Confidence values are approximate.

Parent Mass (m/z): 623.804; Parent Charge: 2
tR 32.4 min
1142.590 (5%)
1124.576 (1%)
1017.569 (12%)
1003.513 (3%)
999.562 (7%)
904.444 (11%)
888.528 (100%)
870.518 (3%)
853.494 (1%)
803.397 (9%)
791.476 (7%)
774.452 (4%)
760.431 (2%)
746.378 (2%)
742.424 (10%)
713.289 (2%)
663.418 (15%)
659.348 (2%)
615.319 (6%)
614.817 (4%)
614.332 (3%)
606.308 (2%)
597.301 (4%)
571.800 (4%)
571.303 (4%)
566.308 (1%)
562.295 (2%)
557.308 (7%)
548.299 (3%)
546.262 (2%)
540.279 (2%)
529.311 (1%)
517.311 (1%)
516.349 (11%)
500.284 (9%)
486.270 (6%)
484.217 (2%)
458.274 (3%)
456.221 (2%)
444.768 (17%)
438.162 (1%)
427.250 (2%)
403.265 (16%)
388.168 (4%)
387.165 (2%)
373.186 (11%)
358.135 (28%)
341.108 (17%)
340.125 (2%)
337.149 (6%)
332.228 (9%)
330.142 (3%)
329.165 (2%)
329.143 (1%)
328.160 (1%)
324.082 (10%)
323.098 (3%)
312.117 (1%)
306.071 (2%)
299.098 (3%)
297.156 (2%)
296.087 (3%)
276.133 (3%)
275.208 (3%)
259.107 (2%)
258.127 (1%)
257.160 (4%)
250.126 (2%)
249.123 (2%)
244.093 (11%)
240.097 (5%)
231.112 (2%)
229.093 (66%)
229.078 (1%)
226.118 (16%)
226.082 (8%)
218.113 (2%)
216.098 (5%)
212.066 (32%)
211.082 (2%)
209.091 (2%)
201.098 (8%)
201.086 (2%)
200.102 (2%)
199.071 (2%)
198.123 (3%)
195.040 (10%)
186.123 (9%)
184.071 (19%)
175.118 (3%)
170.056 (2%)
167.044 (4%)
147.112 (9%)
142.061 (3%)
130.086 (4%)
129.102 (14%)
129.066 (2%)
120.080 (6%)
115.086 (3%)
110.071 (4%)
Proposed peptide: ENVTGSIQENR [fairly high]
Chemical formula: C49H83N17O21
Monoisotopic mass: 1245.5949 Da
Share of listed intensity explained: 8%
Cleavages seen: 7 of 10
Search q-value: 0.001
Source protein: Dehydrin (HID58_083103, A0ABQ7YCM2)
Location: 54-64
Organism: Brassica napus
Stretches of unproven order: E1-N2, Q8-N10
Fragment ions: {"y1": 175.118, "a2": 216.098, "b2-H2O": 226.082, "b2": 244.093, "y4": 546.262, "y5": 659.348, "y6": 746.378, "y7": 803.397, "y8": 904.444, "y9": 1003.513}
Looks chimeric with: NNEPQFLAGKK, charge 2, m/z 623.33; its peaks: y1 147.112, b2 229.093, y2 275.208, y3 332.228, b3 358.135, y4 403.265, y5 516.349, y6 663.418, y7 791.476, y8 888.528, y9 1017.569

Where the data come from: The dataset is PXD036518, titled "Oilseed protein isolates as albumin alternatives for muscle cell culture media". Sample conditions: organism: Brassica napus; material: rapeseed protein isolate; extract: alkaline extraction, acid precipitation, soluble at pH 7.2, ultrafiltration 3 kDa. Digestion was done with trypsin. Spectra from Orbitrap Exploris 480, fragmentation method HCD.